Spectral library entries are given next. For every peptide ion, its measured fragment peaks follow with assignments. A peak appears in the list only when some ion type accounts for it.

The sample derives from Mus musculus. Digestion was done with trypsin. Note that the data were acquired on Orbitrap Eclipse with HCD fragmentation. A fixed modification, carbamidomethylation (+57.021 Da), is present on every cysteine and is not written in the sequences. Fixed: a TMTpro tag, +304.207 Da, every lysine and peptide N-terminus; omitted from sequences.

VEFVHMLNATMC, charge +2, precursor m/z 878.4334
110.071,0.36 "imm H";
120.081,0.03 "imm F";
179.049,0.12 "y(1)";
269.107,0.05 "int. HM";
305.215,0.06 "whole tag";
310.089,0.08 "y(2)";
376.289,0.03 "a(1)";
382.191,0.03 "int. HML";
404.283,0.08 "b(1)";
496.233,0.03 "int. HMLN";
524.285,0.34 "b(6)^2+";
533.326,0.18 "b(2)";
580.827,0.16 "b(7)^2+";
637.848,0.29 "b(8)^2+";
652.400,0.12 "a(3)";
664.366,0.02 "b(9)-H2O^2+";
673.367,0.18 "b(9)^2+";
680.394,0.41 "b(3)";
714.885,0.12 "b(10)-H2O^2+";
715.377,0.03 "b(10)-NH3^2+";
723.891,0.02 "b(10)^2+";
751.469,0.08 "a(4)";
779.463,1.00 "b(4)";
888.527,0.06 "a(5)";
916.521,0.23 "b(5)";
1019.567,0.02 "a(6)";
1047.561,0.07 "b(6)";
1160.645,0.02 "b(7)";
1274.688,0.03 "b(8)"
ID confidence: confident

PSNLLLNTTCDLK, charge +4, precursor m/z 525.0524
188.103,0.02 "int. NT-CO";
198.087,0.03 "int. NT-H2O";
199.181,0.03 "int. LL-CO";
216.098,0.06 "int. NT";
227.175,0.03 "int. LL";
228.134,0.05 "int. NL";
276.065,0.08 "int. CD";
282.706,0.02 "y(2)^2+";
305.215,0.14 "whole tag";
311.172,0.03 "int. LNT-H2O";
329.182,0.03 "int. LNT";
377.113,0.05 "int. TCD";
420.235,0.03 "y(4)^2+";
451.320,1.00 "y(1)";
461.305,0.03 "a(2)";
471.289,0.09 "b(2)-H2O";
478.160,0.02 "int. TTCD";
489.300,0.10 "b(2)";
564.404,0.25 "y(2)";
575.347,0.06 "a(3)";
585.332,0.05 "b(3)-H2O";
603.342,0.87 "b(3)";
661.422,0.03 "y(3)-H2O";
679.431,0.19 "y(3)";
688.432,0.07 "a(4)";
716.427,0.53 "b(4)";
801.516,0.02 "a(5)";
812.485,0.04 "b(5)-NH3";
821.451,0.02 "y(4)-H2O";
829.511,0.27 "b(5)";
839.462,0.14 "y(4)";
940.509,0.05 "y(5)";
942.595,0.10 "b(6)";
1056.638,0.04 "b(7)"
ID confidence: probable
Also possible: PSNLLINTTCDLK (unlikely)

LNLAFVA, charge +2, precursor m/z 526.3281
120.081,0.67 "imm F";
189.123,0.12 "y(2)";
305.215,0.13 "whole tag";
390.304,0.09 "a(1)";
418.299,0.23 "b(1)";
504.347,0.06 "a(2)";
532.342,0.92 "b(2)";
617.431,0.20 "a(3)";
645.426,1.00 "b(3)";
688.468,0.11 "a(4)";
716.463,0.97 "b(4)";
835.535,0.09 "a(5)";
863.531,0.13 "b(5)"
ID confidence: probable

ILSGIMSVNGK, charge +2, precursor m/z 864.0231
305.215,0.40 "whole tag";
390.304,0.36 "a(1)";
418.299,1.00 "b(1)";
451.320,0.29 "y(1)";
503.387,0.06 "a(2)";
508.341,0.43 "y(2)";
531.383,0.46 "b(2)";
605.357,0.05 "y(3)-NH3";
618.414,0.24 "b(3)";
622.384,0.53 "y(3)";
657.429,0.04 "b(4)-H2O";
675.436,0.39 "b(4)";
721.452,0.21 "y(4)";
760.524,0.16 "a(5)";
788.520,0.55 "b(5)";
808.484,0.37 "y(5)";
855.510,0.08 "precursor-NH3^2+";
891.560,0.05 "a(6)";
919.559,0.34 "b(6)";
939.524,0.37 "y(6)";
988.582,0.12 "b(7)-H2O";
1006.592,0.33 "b(7)";
1052.608,0.06 "y(7)";
1087.649,0.17 "b(8)-H2O";
1105.659,0.14 "b(8)";
1109.630,0.15 "y(8)";
1179.642,0.05 "y(9)-NH3";
1196.663,0.41 "y(9)";
1219.704,0.15 "b(9)";
1276.723,0.07 "b(10)";
1291.732,0.04 "y(10)-H2O";
1292.721,0.07 "y(10)-NH3";
1309.746,0.44 "y(10)"
ID confidence: confident